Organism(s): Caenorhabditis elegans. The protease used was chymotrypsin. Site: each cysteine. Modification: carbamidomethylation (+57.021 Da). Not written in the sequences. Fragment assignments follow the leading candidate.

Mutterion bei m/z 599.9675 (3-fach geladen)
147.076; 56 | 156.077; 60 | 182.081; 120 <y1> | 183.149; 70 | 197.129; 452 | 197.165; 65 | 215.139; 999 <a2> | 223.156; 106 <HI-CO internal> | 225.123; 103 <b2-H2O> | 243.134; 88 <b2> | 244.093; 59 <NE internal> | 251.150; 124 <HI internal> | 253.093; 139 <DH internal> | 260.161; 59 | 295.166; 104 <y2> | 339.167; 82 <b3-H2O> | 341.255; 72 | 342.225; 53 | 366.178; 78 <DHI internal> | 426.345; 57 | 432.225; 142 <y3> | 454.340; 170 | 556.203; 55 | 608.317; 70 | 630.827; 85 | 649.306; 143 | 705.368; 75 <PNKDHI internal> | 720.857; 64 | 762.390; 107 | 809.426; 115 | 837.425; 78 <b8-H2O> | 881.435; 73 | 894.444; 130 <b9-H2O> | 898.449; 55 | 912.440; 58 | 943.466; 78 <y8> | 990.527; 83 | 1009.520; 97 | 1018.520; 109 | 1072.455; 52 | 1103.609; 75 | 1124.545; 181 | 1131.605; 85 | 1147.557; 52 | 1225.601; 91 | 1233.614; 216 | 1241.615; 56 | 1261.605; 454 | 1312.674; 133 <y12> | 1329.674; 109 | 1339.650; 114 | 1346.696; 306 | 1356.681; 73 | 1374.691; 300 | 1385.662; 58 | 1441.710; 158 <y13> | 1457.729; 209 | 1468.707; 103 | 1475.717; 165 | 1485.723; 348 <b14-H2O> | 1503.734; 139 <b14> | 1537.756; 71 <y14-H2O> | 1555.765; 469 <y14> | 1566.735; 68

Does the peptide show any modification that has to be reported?
None to report.

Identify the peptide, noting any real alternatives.
EINEGRGVGPNKDHIY, probability 0.99

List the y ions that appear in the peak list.
y1, y2, y3, y8, y12, y13 and y14.

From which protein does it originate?
Succinate dehydrogenase [ubiquinone] flavoprotein subunit, mitochondrial (sdha-2, O44954), residues 324 to 339.

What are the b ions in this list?
b2 and b14.